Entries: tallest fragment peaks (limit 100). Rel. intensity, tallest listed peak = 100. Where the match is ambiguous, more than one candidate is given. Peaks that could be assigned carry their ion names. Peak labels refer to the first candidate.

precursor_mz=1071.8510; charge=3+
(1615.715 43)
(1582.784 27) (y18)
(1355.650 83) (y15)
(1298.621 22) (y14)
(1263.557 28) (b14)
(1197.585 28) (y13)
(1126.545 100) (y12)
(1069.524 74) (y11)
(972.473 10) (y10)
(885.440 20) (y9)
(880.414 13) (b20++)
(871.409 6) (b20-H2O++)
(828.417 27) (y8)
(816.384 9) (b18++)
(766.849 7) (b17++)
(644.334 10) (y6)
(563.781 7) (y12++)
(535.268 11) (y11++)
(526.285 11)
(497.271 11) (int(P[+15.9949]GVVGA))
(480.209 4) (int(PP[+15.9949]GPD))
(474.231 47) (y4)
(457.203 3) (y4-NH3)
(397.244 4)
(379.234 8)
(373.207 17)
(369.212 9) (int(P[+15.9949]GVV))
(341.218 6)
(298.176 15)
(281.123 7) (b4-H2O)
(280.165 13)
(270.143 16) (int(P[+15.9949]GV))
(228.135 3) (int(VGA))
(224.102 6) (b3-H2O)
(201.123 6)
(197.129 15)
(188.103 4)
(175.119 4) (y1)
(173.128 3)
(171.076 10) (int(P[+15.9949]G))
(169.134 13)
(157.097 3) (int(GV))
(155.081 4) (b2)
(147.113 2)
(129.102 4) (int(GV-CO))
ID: GPSGPP[+15.9949]GPDGNKGEP[+15.9949]GVVGAVGTAGPSGPSGLP[+15.9949]GER
Conf.: 35%
Neutral mass: 3212.531 Da

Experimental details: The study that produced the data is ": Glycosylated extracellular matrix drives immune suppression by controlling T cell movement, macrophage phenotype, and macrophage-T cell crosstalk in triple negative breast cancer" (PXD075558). Species: Homo sapiens. Digestion was done with trypsin. Data were collected on Q Exactive.